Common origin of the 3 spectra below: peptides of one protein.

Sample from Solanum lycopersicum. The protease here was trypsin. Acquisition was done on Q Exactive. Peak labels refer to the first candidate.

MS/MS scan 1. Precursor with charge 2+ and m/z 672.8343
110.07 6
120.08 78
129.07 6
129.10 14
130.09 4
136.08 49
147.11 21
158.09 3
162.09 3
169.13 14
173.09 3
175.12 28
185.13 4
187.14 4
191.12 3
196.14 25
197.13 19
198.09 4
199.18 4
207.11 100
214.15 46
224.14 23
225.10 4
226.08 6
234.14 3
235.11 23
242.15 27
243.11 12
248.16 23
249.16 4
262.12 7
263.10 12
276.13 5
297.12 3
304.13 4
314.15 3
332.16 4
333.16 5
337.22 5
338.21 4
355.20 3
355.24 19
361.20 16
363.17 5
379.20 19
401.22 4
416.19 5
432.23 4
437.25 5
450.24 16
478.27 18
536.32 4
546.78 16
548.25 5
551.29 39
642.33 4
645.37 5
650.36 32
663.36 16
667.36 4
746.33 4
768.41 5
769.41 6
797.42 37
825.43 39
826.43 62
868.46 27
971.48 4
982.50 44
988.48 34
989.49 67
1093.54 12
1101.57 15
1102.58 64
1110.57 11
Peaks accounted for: 147.11 [y(1) +K]; 248.16 [y(2) +T]; 379.20 [y(3) +M]; 450.24 [y(4) +A]; 551.29 [y(5) +T]; 650.36 [y(6) +V]; 797.42 [y(7) +F]; 868.46 [y(8) +A]; 982.50 [y(9) +N]; 1110.57 [y(10) +Q]; 235.11 [b(2) +SF]; 363.17 [b(3) +Q]; 548.25 [b(5) +NA]; 129.10 [y(1)-H2O]; 130.09 [y(1)-NH3]; 432.23 [y(4)-H2O]; 1093.54 [y(10)-NH3]; 546.78 [y(10)-H2O²⁺]; 207.11 [a(2)]; 173.09 [int. TA]; 243.11 [int. QN]; 276.13 [int. FQ]; 304.13 [int. TAM]; 314.15 [int. QNA]; 333.16 [int. NAF]; 120.08 [F immonium]
Candidates:
1. SFQNAFVTAMTK, probability 0.99

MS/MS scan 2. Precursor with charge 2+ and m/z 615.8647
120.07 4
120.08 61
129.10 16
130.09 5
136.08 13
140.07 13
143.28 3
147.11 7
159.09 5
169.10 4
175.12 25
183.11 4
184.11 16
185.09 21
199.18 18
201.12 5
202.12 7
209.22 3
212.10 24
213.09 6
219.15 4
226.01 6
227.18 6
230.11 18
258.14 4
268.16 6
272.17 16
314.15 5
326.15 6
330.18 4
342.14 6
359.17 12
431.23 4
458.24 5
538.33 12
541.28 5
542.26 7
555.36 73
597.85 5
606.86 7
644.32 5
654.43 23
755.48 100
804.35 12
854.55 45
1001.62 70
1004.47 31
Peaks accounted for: 175.12 [y(1) +R]; 555.36 [y(5)]; 654.43 [y(6) +V]; 755.48 [y(7) +T]; 854.55 [y(8) +V]; 1001.62 [y(9) +F]; 230.11 [b(2) +QT]; 538.33 [y(5)-NH3]; 212.10 [b(2)-H2O]; 213.09 [b(2)-NH3]; 359.17 [b(3)-H2O]; 458.24 [b(4)-H2O]; 202.12 [a(2)]; 606.86 [precursor-H2O²⁺]; 169.10 [int. PA]; 183.11 [int. VT-H2O]; 201.12 [int. VT]; 268.16 [int. VPA]; 120.08 [F immonium]
Candidates:
1. QTFVTVPAVLR, probability 0.99

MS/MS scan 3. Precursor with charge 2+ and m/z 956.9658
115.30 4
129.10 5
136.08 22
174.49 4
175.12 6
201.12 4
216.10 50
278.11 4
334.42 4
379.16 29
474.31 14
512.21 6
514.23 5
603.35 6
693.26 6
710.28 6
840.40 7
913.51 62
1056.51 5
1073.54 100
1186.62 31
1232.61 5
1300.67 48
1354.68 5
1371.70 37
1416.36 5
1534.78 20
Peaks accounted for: 175.12 [y(1) +R]; 474.31 [y(4) +SIV]; 603.35 [y(5) +E]; 913.51 [y(8) +PNV]; 1073.54 [y(9) +C[Carbamidomethyl]]; 1186.62 [y(10) +I]; 1300.67 [y(11) +N]; 1371.70 [y(12) +A]; 1534.78 [y(13) +Y]; 216.10 [b(2) +TN]; 379.16 [b(3) +Y]; 840.40 [b(7)]; 1056.51 [y(9)-NH3]; 1354.68 [y(12)-NH3]; 710.28 [b(6)-NH3]; 201.12 [int. SI]; 278.11 [int. NY]; 136.08 [Y immonium]
Candidates:
1. TNYYANIC[Carbamidomethyl]PNVESIVR, probability 0.99

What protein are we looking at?
Peroxidase (LOC101257228, A0A3Q7FZA3).

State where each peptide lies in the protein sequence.
TNYYANICPNVESIVR (32-47), QTFVTVPAVLR (56-66), SFQNAFVTAMTK (299-310).

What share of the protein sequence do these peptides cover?
They cover 12% of the protein, 39 of its 332 residues.